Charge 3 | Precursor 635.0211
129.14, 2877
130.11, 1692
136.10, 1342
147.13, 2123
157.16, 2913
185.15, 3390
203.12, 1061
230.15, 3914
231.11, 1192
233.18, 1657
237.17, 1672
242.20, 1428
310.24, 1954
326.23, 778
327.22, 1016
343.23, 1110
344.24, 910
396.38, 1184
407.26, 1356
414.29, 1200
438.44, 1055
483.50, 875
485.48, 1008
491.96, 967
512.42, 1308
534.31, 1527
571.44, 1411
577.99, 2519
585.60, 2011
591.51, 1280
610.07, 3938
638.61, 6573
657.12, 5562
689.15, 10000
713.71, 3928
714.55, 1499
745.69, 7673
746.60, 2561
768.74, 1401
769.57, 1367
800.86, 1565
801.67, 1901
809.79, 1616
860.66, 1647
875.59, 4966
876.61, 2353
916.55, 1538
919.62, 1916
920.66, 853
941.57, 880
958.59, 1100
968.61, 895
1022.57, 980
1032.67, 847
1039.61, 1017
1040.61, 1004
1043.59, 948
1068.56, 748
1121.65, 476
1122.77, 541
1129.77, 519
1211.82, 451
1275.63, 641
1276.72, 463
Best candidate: LATQLTGPVM[Oxidation]PVRNVYK
Match probability: 0.99
Modified residues: oxidation on M10; Calculated monoisotopic mass: 1902.0397 Da; Mass error: +0.9 ppm; Bond coverage: 11 of 16; Source protein: Large ribosomal subunit protein eL13 (RPL13, P26373); Location: 146-162; Taxon: Homo sapiens
Explained peaks: 147.13 [y1 +K], 310.24 [y2 +Y], 875.59 [y7], 438.44 [y7^2], 1022.57 [y8 +M[Oxidation]], 1121.65 [y9 +V], 610.07 [y10^2 +P], 407.26 [y10^3], 1275.63 [y11 +G], 638.61 [y11^2], 689.15 [y12^2 +T], 745.69 [y13^2 +L], 809.79 [y14^2 +Q], 185.15 [b2 +LA], 414.29 [b4 +TQ], 129.14 [y1-18], 157.16 [a2], 136.10 [imm. Y], 876.61 [y7 isotope], 1276.72 [y11 isotope]

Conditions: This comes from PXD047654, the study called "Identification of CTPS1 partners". The analysed material came from Homo sapiens. Sample details: strain: HEK293T; material: cells; extract: GFP-Trap immunoprecipitate, on-bead tryptic digest. Enzyme used for proteolysis: trypsin. Spectra from Orbitrap Fusion, fragmentation method HCD. Expect fragment mass errors of up to 0.5 m/z.